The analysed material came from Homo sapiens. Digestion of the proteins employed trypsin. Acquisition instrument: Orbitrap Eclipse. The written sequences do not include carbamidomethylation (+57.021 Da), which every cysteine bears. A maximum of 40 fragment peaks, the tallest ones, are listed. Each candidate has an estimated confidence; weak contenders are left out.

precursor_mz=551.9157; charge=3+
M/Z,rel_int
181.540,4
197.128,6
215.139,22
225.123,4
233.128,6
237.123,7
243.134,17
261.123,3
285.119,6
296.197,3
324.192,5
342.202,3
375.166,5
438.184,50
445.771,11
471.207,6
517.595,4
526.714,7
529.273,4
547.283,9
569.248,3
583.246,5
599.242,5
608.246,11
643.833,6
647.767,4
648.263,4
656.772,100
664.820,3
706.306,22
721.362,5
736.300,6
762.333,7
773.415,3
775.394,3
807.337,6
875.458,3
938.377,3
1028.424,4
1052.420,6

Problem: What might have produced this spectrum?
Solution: EIVPYNMAHNAEHE
Match probability: 0.99

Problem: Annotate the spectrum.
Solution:
internal-VP 197.128
a2 215.139
b2-H2O 225.123
internal-PY-CO 233.128
b2 243.134
internal-PY 261.123
y2 285.119
b3-H2O 324.192
b3 342.202
internal-PYN 375.166
y11(3+) 438.184
y12(3+) 471.207
y9(2+) 526.714
y5 599.242
y10(2+) 608.246
y11-H2O(2+) 647.767
y11-NH3(2+) 648.263
y11(2+) 656.772
y12(2+) 706.306
y6 736.300
y7 807.337
y8 938.377
y9 1052.420